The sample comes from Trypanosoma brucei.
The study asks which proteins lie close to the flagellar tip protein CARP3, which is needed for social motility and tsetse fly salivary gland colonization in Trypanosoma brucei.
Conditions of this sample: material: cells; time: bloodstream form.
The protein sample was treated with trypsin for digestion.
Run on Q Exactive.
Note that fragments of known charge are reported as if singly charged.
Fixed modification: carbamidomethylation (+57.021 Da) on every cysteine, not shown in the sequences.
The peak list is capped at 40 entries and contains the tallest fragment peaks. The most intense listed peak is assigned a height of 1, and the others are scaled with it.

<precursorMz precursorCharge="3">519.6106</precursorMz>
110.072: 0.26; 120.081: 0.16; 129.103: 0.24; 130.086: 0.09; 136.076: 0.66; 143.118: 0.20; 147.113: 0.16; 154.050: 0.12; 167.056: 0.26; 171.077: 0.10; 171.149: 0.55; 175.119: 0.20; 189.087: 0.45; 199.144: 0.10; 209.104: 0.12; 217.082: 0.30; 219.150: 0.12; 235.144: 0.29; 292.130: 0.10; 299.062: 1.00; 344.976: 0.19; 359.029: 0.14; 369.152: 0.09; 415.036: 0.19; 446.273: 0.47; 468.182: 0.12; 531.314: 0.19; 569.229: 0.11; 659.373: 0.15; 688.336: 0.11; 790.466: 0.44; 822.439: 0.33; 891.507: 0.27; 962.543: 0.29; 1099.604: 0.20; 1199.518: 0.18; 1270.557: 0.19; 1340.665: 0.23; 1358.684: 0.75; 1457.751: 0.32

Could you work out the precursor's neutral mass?
Taking the proton mass 1.00728 off the m/z and then multiplying by 3 gives 1555.810 Da.

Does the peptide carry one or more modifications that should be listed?
No, none.

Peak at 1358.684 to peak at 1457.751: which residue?
The two peaks differ by 99.067; this matches valine (V), residue mass 99.068.

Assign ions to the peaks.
[(110.072, "Imm-H"), (136.076, "Imm-Y"), (171.149, "a2"), (175.119, "y1"), (199.144, "b2"), (209.104, "internal HA"), (790.466, "y6"), (891.507, "y7"), (962.543, "y8"), (1099.604, "y9"), (1340.665, "y12-H2O"), (1358.684, "y12"), (1457.751, "y13")]

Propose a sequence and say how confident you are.
VVGSDHATPNYKLR
Chance of being right: 0.99

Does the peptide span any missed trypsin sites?
Total missed: 1 (after K12).

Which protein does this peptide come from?
Acetyl-CoA carboxylase, putative (Tb08.10K10.720, Q57YR7), residues 824 to 837.

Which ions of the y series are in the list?
y1, y6, y7, y8, y9, y12 and y13.